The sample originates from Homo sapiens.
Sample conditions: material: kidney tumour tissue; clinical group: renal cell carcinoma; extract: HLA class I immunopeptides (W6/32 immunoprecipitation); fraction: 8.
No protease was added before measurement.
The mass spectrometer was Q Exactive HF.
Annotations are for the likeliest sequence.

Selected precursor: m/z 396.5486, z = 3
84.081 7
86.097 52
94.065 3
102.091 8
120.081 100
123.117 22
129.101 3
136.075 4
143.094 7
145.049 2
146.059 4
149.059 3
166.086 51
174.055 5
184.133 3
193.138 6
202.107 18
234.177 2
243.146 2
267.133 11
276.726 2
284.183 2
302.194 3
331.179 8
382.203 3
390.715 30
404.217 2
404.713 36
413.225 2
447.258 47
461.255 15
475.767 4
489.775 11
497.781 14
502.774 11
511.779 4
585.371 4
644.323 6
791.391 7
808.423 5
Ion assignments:
y1 +F	166.086
y2 +T	267.133
b6++	331.179
b7 +F	808.423
b7++	404.713
b8++ +I	461.255
b9++ +T	511.779
b6-NH3	644.323
b7-NH3	791.391
b9-H2O++	502.774
Imm-L/I	86.097
Imm-F	120.081
Leading candidate: RSRGFGFITF
Estimated confidence: fairly confident
PTMs: none | Elemental formula: C56H82N16O13 | Calculated mass: 1186.6247 Da | Error: -0.6 ppm | Matched intensity: 58% | Species: Homo sapiens | Stretches of unproven order: R1-G6